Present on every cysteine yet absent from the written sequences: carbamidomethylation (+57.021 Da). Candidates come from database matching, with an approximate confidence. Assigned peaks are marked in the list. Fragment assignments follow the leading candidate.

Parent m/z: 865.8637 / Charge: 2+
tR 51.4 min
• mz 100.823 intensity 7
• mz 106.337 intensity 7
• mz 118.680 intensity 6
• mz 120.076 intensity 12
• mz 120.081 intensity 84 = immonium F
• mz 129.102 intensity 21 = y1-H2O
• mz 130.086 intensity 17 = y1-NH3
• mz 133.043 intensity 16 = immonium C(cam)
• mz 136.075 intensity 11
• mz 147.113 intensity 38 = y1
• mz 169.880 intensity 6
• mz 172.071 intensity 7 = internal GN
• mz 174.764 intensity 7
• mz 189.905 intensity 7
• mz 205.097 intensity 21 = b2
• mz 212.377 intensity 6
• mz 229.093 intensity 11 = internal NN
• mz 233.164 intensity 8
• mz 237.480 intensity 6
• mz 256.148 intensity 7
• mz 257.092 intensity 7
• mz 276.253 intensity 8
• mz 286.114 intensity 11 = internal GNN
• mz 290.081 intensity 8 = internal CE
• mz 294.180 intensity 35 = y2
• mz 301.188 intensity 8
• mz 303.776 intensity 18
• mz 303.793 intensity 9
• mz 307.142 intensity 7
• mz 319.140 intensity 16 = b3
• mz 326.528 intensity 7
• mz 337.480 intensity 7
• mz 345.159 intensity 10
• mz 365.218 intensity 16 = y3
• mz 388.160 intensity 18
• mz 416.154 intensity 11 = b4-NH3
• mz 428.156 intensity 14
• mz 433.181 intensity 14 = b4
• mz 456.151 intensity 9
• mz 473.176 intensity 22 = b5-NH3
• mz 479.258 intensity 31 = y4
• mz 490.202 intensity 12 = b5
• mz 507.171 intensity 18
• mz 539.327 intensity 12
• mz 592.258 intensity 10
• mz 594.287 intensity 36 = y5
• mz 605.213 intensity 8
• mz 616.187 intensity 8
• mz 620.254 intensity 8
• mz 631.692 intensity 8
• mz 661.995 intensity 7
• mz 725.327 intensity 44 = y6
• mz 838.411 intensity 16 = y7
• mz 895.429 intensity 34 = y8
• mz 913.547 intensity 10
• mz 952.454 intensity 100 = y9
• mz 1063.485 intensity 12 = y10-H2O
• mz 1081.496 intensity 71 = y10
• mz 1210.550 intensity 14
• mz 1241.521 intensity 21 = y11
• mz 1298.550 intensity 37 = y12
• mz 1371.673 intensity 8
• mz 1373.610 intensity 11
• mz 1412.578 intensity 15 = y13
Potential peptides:
1. FGNNGCEGGLMDNAFK (confidence 0.99)
Modifications: only the fixed ones; Molecular formula: C72H107N21O25S2; Calculated monoisotopic mass: 1729.7188 Da; Bond coverage: 14 of 15; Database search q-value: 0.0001; Precursor neutral mass: 1729.713 Da; Residues the ladder does not order: F1-G2

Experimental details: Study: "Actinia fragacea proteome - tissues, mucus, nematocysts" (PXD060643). The sample analysed here came from Actinia fragacea. The sample: material: nematocysts; extract: SDT buffer protein extract, trypsin digest. The protein sample was treated with trypsin for digestion. Instrument: Q Exactive HF.